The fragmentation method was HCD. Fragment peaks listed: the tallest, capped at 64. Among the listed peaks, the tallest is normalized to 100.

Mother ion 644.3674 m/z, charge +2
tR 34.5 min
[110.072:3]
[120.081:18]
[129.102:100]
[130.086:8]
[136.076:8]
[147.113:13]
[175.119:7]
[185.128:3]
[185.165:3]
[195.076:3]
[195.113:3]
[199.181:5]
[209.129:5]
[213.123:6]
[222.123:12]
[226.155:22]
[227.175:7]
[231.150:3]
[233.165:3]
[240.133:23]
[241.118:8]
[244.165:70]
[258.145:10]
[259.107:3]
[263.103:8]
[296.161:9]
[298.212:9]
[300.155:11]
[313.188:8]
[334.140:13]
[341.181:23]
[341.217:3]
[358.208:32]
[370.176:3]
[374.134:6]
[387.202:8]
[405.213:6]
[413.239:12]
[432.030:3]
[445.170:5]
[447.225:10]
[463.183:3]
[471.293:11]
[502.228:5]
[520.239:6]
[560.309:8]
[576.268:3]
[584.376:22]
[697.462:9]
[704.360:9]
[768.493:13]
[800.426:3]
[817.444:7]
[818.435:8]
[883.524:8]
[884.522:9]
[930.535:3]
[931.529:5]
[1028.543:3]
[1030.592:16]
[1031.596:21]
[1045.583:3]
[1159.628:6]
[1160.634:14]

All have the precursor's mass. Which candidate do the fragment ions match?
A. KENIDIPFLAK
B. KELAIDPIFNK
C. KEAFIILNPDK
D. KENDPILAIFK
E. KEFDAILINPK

Final answer: E, KEFDAILINPK.

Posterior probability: 0.99
Peaks accounted for: 129.102: y1-H2O, 244.165: y2, 358.208: y3, 240.133: b2-H2O, 341.181: y3-NH3, 584.376: y5, 226.155: y2-H2O, 1031.596: y9 iso1, 120.081: imm. F, 1030.592: y9, 147.113: y1, 334.140: int FDA, 768.493: y7, 413.239: int DAIL, 471.293: y4, 300.155: int DAI, 447.225: int FDAI, 258.145: b2, 704.360: b6, 298.212: int AIL, 697.462: y6, 884.522: y8 iso1, 130.086: y1-NH3, 883.524: y8, 241.118: b2-NH3, 263.103: int FD, 387.202: b3-H2O, 227.175: int IL, 817.444: b7, 1159.628: y10, 520.239: b4, 405.213: b3, 199.181: int IL-CO, 502.228: b4-H2O, 463.183: int EFDA, 800.426: b7-NH3, 341.217: int LIN, 185.128: int AI, 930.535: b8